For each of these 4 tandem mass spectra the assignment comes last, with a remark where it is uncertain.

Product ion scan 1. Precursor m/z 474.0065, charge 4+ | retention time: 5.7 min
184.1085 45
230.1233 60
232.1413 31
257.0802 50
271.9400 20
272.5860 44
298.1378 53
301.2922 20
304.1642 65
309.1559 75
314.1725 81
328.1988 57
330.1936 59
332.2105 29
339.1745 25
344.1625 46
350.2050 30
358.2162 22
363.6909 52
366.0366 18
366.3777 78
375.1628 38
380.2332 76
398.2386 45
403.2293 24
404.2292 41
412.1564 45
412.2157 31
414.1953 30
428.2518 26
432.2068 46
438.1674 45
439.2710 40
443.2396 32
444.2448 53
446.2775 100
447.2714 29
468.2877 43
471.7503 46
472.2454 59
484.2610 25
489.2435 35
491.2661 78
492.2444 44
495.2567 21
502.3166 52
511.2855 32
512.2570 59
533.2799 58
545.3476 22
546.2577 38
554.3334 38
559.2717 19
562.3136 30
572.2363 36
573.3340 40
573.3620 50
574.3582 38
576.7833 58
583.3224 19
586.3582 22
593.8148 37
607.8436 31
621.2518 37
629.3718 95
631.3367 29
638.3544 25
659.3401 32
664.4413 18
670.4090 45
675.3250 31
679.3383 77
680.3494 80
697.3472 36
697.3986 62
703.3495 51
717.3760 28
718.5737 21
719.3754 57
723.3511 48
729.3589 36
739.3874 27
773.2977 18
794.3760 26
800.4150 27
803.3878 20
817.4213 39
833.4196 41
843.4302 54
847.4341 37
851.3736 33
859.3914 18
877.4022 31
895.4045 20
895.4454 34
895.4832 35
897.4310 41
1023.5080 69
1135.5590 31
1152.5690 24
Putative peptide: ILDKATVEKTDFEVER, 90%
Formula: C83H137N21O29
Cleavages seen: 7 of 15
Peak assignments: 304.1642 = y2, 403.2293 = y3, 679.3383 = y5, 794.3760 = y6, 895.4045 = y7, 1023.5080 = y8, 512.2570 = y8(2+), 1152.5690 = y9, 576.7833 = y9(2+), 607.8436 = b11(2+), 877.4022 = y7-H2O, 703.3495 = y12-H2O(2+)

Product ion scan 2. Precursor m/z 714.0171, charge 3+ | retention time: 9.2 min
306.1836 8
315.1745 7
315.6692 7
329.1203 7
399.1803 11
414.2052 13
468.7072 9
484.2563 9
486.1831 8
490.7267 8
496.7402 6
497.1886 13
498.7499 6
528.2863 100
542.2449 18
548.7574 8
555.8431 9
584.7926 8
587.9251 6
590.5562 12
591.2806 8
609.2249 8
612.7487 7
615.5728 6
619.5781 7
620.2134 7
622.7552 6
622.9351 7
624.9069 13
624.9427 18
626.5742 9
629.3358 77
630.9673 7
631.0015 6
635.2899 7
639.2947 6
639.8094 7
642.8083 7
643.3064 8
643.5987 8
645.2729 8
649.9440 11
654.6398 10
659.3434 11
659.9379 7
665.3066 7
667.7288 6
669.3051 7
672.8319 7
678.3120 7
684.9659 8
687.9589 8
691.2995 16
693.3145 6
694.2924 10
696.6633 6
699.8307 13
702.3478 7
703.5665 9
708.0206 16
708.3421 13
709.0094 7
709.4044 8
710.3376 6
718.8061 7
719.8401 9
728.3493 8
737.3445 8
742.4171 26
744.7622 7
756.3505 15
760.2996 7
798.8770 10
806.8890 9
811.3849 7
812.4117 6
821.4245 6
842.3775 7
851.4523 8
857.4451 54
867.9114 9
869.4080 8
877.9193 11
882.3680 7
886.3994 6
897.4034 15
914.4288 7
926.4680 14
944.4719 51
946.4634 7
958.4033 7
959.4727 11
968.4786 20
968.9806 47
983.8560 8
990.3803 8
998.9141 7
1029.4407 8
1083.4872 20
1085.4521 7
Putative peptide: GFGGMNHPVWISDLTPQQR, 90%
Formula: C95H142N28O27S
Cleavages seen: 8 of 18
Peak assignments: 528.2863 = y4, 629.3358 = y5, 315.1745 = y5(2+), 742.4171 = y6, 857.4451 = y7, 944.4719 = y8, 968.4786 = y17(2+), 897.4034 = b9, 1083.4872 = b10, 542.2449 = b10(2+), 756.3505 = b14(2+), 806.8890 = b15(2+), 414.2052 = y3-NH3, 926.4680 = y8-H2O, 959.4727 = y17-H2O(2+), 691.2995 = b13-NH3(2+), 869.4080 = a9, 708.0206 = precursor-H2O(3+), 708.3421 = precursor-NH3(3+)

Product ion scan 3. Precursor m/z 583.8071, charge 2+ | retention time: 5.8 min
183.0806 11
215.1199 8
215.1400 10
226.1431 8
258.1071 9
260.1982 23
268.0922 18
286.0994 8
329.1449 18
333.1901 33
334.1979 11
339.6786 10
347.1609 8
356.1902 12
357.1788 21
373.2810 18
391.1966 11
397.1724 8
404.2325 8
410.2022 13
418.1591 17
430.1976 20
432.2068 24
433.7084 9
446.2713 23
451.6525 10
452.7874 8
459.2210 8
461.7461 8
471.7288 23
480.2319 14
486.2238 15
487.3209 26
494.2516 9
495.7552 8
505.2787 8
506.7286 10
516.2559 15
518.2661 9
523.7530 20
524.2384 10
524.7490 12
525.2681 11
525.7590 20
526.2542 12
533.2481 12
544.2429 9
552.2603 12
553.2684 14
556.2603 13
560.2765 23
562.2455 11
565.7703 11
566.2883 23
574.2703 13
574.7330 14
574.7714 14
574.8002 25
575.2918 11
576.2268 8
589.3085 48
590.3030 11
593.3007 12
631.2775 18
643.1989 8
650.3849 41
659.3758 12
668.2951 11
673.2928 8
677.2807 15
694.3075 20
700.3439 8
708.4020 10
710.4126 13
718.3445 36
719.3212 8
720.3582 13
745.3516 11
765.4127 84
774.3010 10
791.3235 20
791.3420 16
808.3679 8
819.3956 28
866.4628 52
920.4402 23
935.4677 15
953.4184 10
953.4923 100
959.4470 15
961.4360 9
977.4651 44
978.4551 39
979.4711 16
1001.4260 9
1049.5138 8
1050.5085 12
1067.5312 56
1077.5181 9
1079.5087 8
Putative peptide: VNSTDYNILK, 99%
Formula: C51H83N13O18
Cleavages seen: 8 of 9
Peak assignments: 260.1982 = y2, 373.2810 = y3, 487.3209 = y4, 650.3849 = y5, 765.4127 = y6, 866.4628 = y7, 953.4923 = y8, 1067.5312 = y9, 935.4677 = y8-H2O, 1049.5138 = y9-H2O, 1050.5085 = y9-NH3, 525.2681 = y9-H2O(2+), 525.7590 = y9-NH3(2+), 574.8002 = precursor-H2O(2+), 575.2918 = precursor-NH3(2+), 391.1966 = internal-YNI, 418.1591 = internal-NSTD

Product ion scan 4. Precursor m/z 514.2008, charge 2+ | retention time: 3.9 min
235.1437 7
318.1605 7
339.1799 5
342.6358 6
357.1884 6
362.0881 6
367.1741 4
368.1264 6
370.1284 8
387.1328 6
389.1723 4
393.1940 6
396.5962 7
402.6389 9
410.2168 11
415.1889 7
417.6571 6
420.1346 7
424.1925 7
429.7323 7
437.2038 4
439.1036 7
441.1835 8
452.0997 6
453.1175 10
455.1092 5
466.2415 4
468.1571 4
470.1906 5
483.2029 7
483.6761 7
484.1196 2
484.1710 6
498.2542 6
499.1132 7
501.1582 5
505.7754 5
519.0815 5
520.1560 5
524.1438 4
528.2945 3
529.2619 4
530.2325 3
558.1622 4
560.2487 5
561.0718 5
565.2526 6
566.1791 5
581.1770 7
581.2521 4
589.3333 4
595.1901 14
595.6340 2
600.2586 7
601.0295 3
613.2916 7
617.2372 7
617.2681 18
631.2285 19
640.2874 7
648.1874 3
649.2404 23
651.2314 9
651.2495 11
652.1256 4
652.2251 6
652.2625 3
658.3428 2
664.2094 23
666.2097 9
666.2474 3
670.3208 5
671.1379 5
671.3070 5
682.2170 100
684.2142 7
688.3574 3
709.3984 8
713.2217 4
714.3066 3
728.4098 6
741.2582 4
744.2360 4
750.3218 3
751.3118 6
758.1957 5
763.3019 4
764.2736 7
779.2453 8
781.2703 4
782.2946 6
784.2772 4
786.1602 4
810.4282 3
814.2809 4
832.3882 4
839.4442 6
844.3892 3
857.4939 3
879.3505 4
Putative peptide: unidentified

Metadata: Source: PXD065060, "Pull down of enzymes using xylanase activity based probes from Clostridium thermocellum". Biological source: Acetivibrio thermocellus DSM 2360. Digestion of the proteins employed trypsin. Analysis was carried out on timsTOF HT.